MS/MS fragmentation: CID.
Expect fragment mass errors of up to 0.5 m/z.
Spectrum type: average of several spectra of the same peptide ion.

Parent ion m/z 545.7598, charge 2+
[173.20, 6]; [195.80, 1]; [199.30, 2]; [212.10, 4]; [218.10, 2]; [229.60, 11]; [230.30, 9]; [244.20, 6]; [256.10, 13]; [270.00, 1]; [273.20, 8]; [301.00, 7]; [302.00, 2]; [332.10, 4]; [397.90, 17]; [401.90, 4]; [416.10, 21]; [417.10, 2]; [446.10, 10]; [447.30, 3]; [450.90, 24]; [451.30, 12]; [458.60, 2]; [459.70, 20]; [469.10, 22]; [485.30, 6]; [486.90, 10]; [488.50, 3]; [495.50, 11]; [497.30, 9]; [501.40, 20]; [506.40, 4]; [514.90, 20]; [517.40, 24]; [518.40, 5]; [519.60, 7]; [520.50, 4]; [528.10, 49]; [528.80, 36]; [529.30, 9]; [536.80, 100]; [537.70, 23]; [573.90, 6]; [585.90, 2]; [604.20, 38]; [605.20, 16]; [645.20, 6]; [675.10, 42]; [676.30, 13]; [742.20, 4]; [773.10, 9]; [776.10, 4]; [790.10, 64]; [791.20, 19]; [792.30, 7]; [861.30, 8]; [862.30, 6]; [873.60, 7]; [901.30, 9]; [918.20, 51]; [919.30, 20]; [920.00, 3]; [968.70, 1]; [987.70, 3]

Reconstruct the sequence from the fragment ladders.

Precursor at m/z 545.7598 and 2+, hence neutral mass 1089.505 Da.

y-ion ladder, read starting at the C-terminus, from H2O plus a proton (19.018):
y2 218.10: +199.08 = a gap, perhaps A + K/Q
y3 332.10: +114.00 = N
y4 446.10: +114.00 = N
y6 604.20: +158.10 = a gap, perhaps A + S, or G + T
y7 675.10: +70.90 = A
y8 790.10: +115.00 = D
y9 861.30: +71.20 = A
y10 918.20: +56.90 = G
Beyond the last y ion, up to the whole peptide (MH+): 172.31 = a gap, perhaps A + T, or D + G

b fragments, read from the N-terminus, starting with one proton (1.007):
b? 301.00: +299.99 = a gap, perhaps H + Y, or N + W
b? 416.10: +115.10 = D
b? 486.90: +70.80 = A
b? 573.90: +87.00 = S
b? 645.20: +71.30 = A

These singly charged ions give only part of the sequence: (172.31 Da)GADASANN(199.08 Da).

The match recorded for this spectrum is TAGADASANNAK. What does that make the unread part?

172.31: TA, 172.085 by calculation
199.08: AK, 199.132 by calculation
Whole peptide: calculated 1089.505 Da, measured 1089.505.

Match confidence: 99%
Fragment annotation:
212.10  b3-H2O
218.10  y2
301.00  b4
332.10  y3
397.90  b5-H2O
416.10  b5
417.10  b5 M+1
446.10  y4
447.30  y4 M+1
459.70  y10++
469.10  b6-H2O
486.90  b6
536.80  precursor-H2O++
573.90  b7
604.20  y6
605.20  y6 M+1
645.20  b8
675.10  y7
742.20  b9-NH3
773.10  y8-NH3
790.10  y8
791.20  y8 M+1
861.30  y9
901.30  y10-NH3
918.20  y10
919.30  y10 M+1